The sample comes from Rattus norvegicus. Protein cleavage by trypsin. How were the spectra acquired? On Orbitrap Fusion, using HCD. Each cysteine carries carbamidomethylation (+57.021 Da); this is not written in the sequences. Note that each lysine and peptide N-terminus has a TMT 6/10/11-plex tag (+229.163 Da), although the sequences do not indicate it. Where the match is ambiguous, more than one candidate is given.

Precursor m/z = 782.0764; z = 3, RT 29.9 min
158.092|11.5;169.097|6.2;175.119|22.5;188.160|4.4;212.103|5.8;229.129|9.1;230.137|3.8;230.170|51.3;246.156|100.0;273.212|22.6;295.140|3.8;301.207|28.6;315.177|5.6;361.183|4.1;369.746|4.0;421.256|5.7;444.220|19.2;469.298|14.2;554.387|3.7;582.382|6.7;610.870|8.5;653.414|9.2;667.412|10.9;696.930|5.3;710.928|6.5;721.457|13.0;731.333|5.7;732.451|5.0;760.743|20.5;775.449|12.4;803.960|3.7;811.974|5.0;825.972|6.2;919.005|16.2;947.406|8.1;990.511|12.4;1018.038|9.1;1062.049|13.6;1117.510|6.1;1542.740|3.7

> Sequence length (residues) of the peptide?
21 residues long.

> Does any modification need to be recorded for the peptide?
Yes. Modification(s): oxidation on M18.

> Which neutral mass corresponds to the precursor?
The m/z less the proton mass (1.00728), all multiplied by 3, is 2343.207 Da.

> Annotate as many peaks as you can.
158.092 y1-NH3; 169.097 internal-PA; 175.119 y1; 212.103 internal-PGG; 229.129 y2-NH3; 230.170 tag ion; 246.156 y2; 273.212 a1; 301.207 b1; 361.183 y3; 369.746 b5(2+); 444.220 y4-CH4SO; 469.298 b3; 554.387 a4; 582.382 b4; 610.870 b11(2+); 667.412 b12(2+); 710.928 b13(2+); 721.457 b5-NH3; 731.333 y7-CH4SO; 760.743 precursor-CH4SO(3+); 775.449 b14(2+); 825.972 b15(2+); 919.005 b17(2+); 947.406 y9-CH4SO; 1117.510 y11-CH4SO; 1542.740 y16-CH4SO

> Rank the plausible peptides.
#1 APAIRPGGTLGLSETADM[+15.9949]DAR 99%

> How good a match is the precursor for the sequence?
The theoretical value, m/z 782.0758, yields a relative error of +0.8 ppm.